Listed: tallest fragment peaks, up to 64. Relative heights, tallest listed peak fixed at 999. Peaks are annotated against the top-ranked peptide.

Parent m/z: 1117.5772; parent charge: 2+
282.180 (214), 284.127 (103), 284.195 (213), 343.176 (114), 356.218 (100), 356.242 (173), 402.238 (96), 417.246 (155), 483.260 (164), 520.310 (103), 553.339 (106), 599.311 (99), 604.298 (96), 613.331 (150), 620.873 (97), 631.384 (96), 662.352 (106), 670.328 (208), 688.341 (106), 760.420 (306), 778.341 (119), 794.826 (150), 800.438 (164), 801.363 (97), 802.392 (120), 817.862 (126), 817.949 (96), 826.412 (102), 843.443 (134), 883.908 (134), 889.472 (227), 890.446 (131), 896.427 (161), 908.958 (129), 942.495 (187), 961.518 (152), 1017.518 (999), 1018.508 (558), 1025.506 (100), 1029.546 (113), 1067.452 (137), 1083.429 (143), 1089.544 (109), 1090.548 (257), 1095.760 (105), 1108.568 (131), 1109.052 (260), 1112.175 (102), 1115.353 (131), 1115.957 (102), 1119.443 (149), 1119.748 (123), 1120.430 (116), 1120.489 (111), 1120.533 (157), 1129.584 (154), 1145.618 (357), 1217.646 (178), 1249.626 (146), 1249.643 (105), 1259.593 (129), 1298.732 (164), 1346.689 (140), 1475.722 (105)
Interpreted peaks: 284.195 = b3+ | 604.298 = y5-NH3+ | 631.384 = b6+ | 760.420 = b7+ | 802.392 = y14++ | 883.908 = y15++ | 889.472 = b8+ | 942.495 = b9-H2O+ | 1017.518 = y9+ | 1025.506 = y18++ | 1089.544 = b10+ | 1108.568 = prec-H2O++ | 1109.052 = prec-NH3++ | 1145.618 = y10+ | 1217.646 = b11+
Suggested sequence: ALVALYEEAEKPNNAAEFVR
Confidence: 0.90
Modifications: none
Chemical formula: C100H156N26O32
Share of listed intensity explained: 34%
Cleavages seen: 8 of 19
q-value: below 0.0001
Observed mass: 2233.140 Da
Order not shown by the fragments: A1-L2, A4-L5, A9-E10, P12-R20

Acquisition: Origin (species): Adineta vaga. Proteolytic enzyme: trypsin. The data come from timsTOF Pro.